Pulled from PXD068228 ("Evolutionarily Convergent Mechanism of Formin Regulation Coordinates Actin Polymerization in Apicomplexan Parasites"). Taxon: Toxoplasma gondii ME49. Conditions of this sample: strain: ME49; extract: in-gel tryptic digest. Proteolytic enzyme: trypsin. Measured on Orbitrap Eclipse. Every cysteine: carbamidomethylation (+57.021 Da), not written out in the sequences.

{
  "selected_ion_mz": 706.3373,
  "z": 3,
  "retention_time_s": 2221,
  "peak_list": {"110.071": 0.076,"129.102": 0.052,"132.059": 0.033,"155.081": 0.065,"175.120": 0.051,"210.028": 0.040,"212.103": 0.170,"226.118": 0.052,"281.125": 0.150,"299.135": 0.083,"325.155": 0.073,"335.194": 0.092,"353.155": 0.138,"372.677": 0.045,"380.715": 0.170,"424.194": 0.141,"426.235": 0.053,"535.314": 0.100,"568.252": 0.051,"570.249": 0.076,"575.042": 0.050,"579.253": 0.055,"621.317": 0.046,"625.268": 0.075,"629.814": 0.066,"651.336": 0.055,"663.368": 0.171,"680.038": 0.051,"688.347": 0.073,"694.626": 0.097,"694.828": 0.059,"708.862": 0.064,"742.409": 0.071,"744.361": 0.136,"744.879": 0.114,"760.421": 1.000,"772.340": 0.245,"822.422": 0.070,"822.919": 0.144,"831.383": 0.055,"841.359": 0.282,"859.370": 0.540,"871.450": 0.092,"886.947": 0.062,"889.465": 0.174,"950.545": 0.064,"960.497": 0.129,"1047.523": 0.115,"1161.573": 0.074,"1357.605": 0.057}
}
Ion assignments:
  335.194 y3
  535.314 y5
  663.368 y7
  760.421 y8
  380.715 y8^2+
  889.465 y9
  960.497 y10
  1047.523 y11
  1161.573 y12
  629.814 y13^2+
  353.155 b4
  424.194 b5
  568.252 b7
  625.268 b8
  772.340 b9
  859.370 b10
  579.253 b13^2+
  129.102 y1-18
  742.409 y8-18
  871.450 y9-18
  841.359 b10-18
  570.249 b13-18^2+
  155.081 int PG
  212.103 int PN
  226.118 int PGA
  281.125 int SPN-18
  299.135 int SPN
  426.235 int PGASL
  110.071 imm. H
Hits: {"SGAHASGGFSPNSAEPGASLTSK": 0.99}
Mods: none
Mass error: +3.7 ppm
Intensity explained: 76%
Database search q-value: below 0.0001
Protein's organism: Toxoplasma gondii
Measured neutral mass: 2115.990 Da